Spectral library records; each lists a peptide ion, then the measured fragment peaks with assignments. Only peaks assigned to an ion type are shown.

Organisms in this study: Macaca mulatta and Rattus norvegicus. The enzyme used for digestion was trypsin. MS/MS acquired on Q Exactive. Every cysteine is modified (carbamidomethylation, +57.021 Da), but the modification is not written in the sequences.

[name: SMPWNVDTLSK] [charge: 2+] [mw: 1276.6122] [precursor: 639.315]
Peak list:
104.053	14% = immonium M
129.102	100% = y1-H2O
130.086	26% = y1-NH3
147.112	41% = y1
159.091	17% = immonium W
191.084	41% = a2
219.079	10% = b2
234.144	25% = y2
347.225	4% = y3
398.181	15% = int. PWN
448.276	12% = y4
530.277	57% = y9++
563.301	17% = y5
612.278	13% = int. PWNVD
662.374	18% = y6
776.414	71% = y7
962.493	52% = y8
1059.538	36% = y9
//
How sure: high, 99%

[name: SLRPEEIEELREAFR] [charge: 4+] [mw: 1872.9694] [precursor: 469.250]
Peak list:
158.091	7% = y1-NH3
173.127	100% = a2
175.118	59% = y1
201.122	19% = b2
215.138	10% = int. EI-CO
243.131	7% = int. EI
254.159	23% = int. RP
356.143	6% = int. PEE
357.221	24% = b3
393.222	11% = y3
396.226	57% = y6++
460.748	30% = y7++
516.260	25% = y8-H2O++
522.260	9% = y4
525.266	94% = y8++
558.622	30% = y13+++
581.811	64% = y9++
583.315	46% = b5
596.319	7% = y14+++
625.325	6% = p+++
637.331	10% = y10-H2O++
646.332	11% = y10++
661.334	6% = y5-NH3
684.360	21% = a6
701.847	22% = y11-H2O++
710.862	7% = y11++
712.357	88% = b6
759.375	10% = y12++
774.421	6% = y6-NH3
//
How sure: high, 99%